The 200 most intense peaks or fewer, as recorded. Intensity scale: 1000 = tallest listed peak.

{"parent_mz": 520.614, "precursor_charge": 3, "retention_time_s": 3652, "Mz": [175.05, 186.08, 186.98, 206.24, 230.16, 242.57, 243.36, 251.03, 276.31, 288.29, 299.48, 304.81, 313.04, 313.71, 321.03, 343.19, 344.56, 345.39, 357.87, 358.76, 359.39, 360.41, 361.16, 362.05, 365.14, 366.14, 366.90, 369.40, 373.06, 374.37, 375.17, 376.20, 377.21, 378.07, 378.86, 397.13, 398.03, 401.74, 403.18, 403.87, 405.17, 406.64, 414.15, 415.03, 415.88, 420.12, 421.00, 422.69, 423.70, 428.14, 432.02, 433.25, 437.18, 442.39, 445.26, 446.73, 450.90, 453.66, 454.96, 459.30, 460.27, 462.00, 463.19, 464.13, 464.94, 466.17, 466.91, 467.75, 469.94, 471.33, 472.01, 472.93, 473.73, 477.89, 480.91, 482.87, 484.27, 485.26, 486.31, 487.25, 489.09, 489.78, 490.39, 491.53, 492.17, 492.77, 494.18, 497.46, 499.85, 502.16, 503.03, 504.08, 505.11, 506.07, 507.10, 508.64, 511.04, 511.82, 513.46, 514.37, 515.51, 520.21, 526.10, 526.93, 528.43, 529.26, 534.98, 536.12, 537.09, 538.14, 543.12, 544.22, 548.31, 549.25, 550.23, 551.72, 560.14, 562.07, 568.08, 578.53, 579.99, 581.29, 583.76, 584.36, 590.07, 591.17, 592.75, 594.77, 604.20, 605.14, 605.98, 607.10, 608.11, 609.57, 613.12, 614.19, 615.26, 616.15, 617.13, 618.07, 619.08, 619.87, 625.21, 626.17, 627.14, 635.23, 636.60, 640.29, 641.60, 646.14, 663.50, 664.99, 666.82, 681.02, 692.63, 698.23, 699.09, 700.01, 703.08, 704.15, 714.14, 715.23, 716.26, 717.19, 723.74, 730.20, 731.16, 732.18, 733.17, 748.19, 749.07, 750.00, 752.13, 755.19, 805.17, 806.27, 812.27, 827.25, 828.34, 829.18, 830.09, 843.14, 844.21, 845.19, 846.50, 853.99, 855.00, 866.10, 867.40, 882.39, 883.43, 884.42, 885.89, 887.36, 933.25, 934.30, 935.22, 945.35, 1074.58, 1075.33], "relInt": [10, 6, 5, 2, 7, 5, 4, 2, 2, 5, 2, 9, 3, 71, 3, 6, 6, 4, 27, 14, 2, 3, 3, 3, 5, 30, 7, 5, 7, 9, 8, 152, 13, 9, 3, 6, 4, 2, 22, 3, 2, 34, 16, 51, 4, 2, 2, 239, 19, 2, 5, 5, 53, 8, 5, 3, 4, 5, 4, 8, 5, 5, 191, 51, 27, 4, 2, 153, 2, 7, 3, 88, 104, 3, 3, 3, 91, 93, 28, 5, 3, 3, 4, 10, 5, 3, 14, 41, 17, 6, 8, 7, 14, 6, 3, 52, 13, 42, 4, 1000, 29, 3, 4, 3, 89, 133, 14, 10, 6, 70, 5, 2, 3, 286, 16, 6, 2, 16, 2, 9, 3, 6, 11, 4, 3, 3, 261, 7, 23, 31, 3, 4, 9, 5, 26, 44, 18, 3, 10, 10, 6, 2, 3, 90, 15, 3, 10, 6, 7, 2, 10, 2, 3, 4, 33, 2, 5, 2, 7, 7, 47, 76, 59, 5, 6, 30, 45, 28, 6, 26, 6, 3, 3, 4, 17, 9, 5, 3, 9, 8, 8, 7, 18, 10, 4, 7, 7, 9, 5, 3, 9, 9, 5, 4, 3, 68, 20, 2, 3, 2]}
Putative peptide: (tmt)-GAGFWGEYSK(tmt)
P(correct): 99%
Close rivals: none found
Mods: a TMT 6/10/11-plex tag on the N-terminus and a TMT 6/10/11-plex tag on K10
Elemental formula: C68[13C]8H108N14[15N]2O19
Calculated mass: 1558.8186 Da
Cleavages seen: 6 of 9
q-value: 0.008
Measured neutral mass: 1558.820 Da
Fragment assignments:
376.20	y1
463.19	y2
626.17	y3
313.71	y3++
406.64	y5++
415.03	b3
748.19	b5
403.18	b6++
934.30	b7
467.75	b7++
549.25	b8++
730.20	b5-H2O
592.75	b9++ or y8-H2O++
514.37	p-H2O+++
377.21	y1 13C
415.88	b3 13C
464.13	y2 13C
627.14	y3 13C
749.07	b5 13C
935.22	b7 13C

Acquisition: The sample material stems from Mus musculus. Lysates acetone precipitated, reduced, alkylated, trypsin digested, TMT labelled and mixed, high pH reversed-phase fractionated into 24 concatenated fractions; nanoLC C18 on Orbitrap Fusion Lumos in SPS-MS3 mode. The proteins were cleaved with trypsin. Precursors were fragmented using CID. Fragment m/z values are accurate only to about 0.5.